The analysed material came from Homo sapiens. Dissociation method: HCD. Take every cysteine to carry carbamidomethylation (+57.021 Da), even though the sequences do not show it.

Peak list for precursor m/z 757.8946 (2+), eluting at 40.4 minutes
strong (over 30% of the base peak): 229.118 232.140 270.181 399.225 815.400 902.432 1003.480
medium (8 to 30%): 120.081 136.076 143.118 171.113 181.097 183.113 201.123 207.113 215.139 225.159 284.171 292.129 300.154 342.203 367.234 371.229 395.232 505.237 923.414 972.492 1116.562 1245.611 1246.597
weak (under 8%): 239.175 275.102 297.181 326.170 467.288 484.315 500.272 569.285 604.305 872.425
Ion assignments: 232.140 is y2, 505.237 is y5, 604.305 is y6, 815.400 is y8, 902.432 is y9, 1003.480 is y10, 1116.562 is y11, 1245.611 is y12, 171.113 is b2, 270.181 is b3, 399.225 is b4, 143.118 is a2, 371.229 is a4, 201.123 is internal-VE-28, 215.139 is internal-IT, 229.118 is internal-VE, 342.203 is internal-IVE
Proposed sequence: GIVEITSPNVGTDGR, probability 99%
Molecular formula: C63H107N19O24; Calculated mass: 1513.7736 Da; Mass error: +0.7 ppm; Cleavages seen: 9 of 14; Source protein: Immunoglobulin superfamily containing leucine-rich repeat protein (ISLR, O14498); Taxon: Homo sapiens; Precursor neutral mass: 1513.775 Da; Residues whose order the peaks leave open: G1-I2, P8-N9, G11-D13, G14-R15